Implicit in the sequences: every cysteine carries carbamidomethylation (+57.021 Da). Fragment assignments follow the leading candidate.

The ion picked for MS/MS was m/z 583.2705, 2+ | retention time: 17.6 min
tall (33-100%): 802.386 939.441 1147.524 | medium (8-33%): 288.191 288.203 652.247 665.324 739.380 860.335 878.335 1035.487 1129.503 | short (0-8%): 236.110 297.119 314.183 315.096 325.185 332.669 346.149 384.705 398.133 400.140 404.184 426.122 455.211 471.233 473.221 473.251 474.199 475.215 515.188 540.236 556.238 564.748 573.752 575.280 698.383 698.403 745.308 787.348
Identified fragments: 288.203 y2 +LR; 665.324 y5 +FDD; 802.386 y6 +H; 939.441 y7 +H; 878.335 b7; 346.149 b3-H2O; 745.308 b6-H2O; 860.335 b7-H2O; 515.188 int. HFDD
First choice: EPHHFDDLR
Probability correct: 99%
Elemental formula: C51H72N16O16
Mass error: -4.1 ppm
Bonds covered: 4 of 8
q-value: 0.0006
Source protein: Chemotaxis protein methyltransferase (CCNA_00444, A0A0H3C6W0)
Protein positions: 99-107
Neutral mass: 1164.526 Da
Residues whose order the peaks leave open: E1-P2, F5-D7, L8-R9

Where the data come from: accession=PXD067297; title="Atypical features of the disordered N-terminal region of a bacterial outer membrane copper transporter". The sample was prepared from Caulobacter vibrioides NA1000. Digestion protease: trypsin. The spectra were recorded on timsTOF Pro.